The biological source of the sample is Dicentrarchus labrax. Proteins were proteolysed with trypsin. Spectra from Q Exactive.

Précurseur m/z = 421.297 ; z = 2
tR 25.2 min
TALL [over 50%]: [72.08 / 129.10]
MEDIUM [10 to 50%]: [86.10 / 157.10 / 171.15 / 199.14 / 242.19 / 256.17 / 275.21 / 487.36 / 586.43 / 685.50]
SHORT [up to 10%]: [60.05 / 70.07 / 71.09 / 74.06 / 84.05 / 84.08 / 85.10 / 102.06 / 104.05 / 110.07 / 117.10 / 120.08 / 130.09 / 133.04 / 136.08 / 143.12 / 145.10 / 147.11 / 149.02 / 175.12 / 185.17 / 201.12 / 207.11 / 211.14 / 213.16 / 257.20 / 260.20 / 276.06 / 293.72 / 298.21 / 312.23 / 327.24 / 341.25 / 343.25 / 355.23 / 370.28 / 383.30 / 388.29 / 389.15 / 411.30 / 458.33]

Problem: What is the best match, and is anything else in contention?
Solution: GVVVVLKK (confidence 0.99)

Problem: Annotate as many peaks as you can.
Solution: 129.10 = a_2, 72.08 = immonium V, 157.10 = b_2, 487.36 = y_4, 171.15 = int(VV-CO), 586.43 = y_5, 199.14 = int(VV), 256.17 = b_3, 242.19 = int(LK), 275.21 = y_2, 86.10 = immonium L/I, 685.50 = y_6, 388.29 = y_3, 298.21 = int(VVV), 147.11 = y_1, 84.08 = immonium K-NH3, 343.25 = y_6++, 130.09 = y_1-NH3, 355.23 = b_4, 257.20 = y_2-H2O, 312.23 = int(VVL), 411.30 = int(VVVL), 293.72 = y_5++, 185.17 = int(VL-CO), 327.24 = a_4, 341.25 = int(VLK), 213.16 = int(VL), 370.28 = y_3-H2O

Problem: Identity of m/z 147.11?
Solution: You are looking at y_1 at m/z 147.11, which corresponds to the last residue (K), charge 1+.

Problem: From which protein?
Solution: Large ribosomal subunit protein eL28 (rpl28, A0A8P4GD57), residues 69 to 76.

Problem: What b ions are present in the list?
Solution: b2, b3 and b4.

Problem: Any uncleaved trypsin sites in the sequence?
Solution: The peptide has 1, after K7.